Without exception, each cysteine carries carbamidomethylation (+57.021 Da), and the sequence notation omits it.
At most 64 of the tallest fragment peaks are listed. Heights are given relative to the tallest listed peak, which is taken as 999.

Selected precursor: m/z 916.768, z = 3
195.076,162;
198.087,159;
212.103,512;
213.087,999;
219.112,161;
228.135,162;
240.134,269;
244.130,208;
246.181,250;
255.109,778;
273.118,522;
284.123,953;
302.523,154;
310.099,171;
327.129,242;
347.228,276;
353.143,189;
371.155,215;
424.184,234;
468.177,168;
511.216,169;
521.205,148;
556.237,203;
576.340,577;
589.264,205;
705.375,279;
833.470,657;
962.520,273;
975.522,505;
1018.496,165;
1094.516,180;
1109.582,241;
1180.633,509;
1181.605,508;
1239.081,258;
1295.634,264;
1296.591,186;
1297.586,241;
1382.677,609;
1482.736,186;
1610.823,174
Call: GTNPDASAFYDKVSDAFEKETGATVK
Conf.: 0.90
Chemical formula: C120H182N30O44 | Theoretical neutral mass: 2747.2926 Da | Bond coverage: 12 of 25 | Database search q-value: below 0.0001 | Observed mass: 2747.282 Da | Order not fixed by the main ion series: G1-N3, P4-A6, S7-V13, T21-A23, V25-K26
Ions assigned:
- 246.181: y2+
- 347.228: y3+
- 576.340: y6+
- 705.375: y7+
- 833.470: y8+
- 962.520: y9+
- 1109.582: y10+
- 1180.633: y11+
- 1295.634: y12+
- 1382.677: y13+
- 273.118: b3+
- 556.237: b6+
- 255.109: b3-H2O+
- 353.143: b4-NH3+
- 468.177: b5-NH3+
- 212.103: internal-NP
- 213.087: internal-PD
- 219.112: internal-AF
- 244.130: internal-DK
- 284.123: internal-PDA
- 327.129: internal-NPD
- 371.155: internal-PDAS
- 589.264: internal-PDASAF

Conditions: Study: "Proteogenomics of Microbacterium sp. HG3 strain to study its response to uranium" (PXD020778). The biological material was derived from Microbacterium sp. The sample: strain: HG3. The protease used was trypsin. The spectra were recorded on Q Exactive HF.